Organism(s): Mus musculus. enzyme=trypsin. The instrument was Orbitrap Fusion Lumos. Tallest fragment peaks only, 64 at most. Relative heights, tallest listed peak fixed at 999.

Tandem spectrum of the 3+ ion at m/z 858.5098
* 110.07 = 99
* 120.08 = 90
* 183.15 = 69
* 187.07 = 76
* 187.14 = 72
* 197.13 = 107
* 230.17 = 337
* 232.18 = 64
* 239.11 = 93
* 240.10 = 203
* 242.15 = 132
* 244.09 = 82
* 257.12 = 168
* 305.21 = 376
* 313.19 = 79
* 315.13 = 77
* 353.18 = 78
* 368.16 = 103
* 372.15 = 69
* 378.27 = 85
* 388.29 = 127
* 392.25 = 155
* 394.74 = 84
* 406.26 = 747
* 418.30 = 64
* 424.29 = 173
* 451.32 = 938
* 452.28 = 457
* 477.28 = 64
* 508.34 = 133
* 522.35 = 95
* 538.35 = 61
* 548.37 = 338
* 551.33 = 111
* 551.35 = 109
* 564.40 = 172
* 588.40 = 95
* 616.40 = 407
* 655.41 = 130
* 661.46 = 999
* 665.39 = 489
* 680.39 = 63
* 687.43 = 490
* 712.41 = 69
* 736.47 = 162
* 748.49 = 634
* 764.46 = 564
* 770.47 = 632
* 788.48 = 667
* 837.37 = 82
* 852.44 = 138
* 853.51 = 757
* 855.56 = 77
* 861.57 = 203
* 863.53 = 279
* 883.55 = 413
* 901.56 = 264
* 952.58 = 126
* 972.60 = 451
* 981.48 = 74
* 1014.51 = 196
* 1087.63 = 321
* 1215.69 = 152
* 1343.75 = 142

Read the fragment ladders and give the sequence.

The uncharged mass of the precursor at m/z 858.5098 (3+) is 2572.508 Da.

y ladder from the C-terminus, baseline water + proton = 19.018:
y1 451.32: +432.30 = K(+304.21)
y2 564.40: +113.08 = L/I
y3 661.46: +97.06 = P
y4 748.49: +87.03 = S
y5 861.57: +113.08 = L/I
From the final y ion to the whole peptide (MH+): 1711.94 = residues not identified by this step

b series (read from the N-terminus; start 1.007, a proton):
b1 406.26: +405.25 = T with the terminal +304.21
b3 616.40: +210.14 = possibly L/I + P
b4 687.43: +71.03 = A
b5 788.48: +101.05 = T
b6 901.56: +113.08 = L/I
b7 972.60: +71.04 = A
b8 1087.63: +115.03 = D
b9 1215.69: +128.06 = Q
b10 1343.75: +128.06 = Q

Between the cleavages of b 1343.75 and y 861.57, by the precursor mass: 369.20 = residues not identified by this step

Putting the steps together: [+304.2071]-T<gap 210.14>ATLADQQ<gap 369.20>LSPLK[+304.2071]. This is not a full sequence. Any L could be I.

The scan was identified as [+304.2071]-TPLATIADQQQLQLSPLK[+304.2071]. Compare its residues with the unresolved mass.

210.14 = PL (calculated 210.137)
369.20 = QLQ (calculated 369.201)
Whole peptide: calculated 2572.509 Da, measured 2572.508.

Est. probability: 99%
Annotated peaks: 451.32 -> y1 +K[+304.2071], 564.40 -> y2 +L, 661.46 -> y3 +P, 748.49 -> y4 +S, 861.57 -> y5 +L, 406.26 -> b1 +[+304.2071]-T, 616.40 -> b3 +PL, 687.43 -> b4 +A, 788.48 -> b5 +T, 901.56 -> b6 +I, 972.60 -> b7 +A, 1087.63 -> b8 +D, 1215.69 -> b9 +Q, 1343.75 -> b10 +Q, 770.47 -> b5-18, 883.55 -> b6-18, 378.27 -> a1, 588.40 -> a3, 187.07 -> int AD, 242.15 -> int QL, 244.09 -> int DQ, 257.12 -> int QQ, 315.13 -> int ADQ, 372.15 -> int DQQ, 305.21 -> tag ion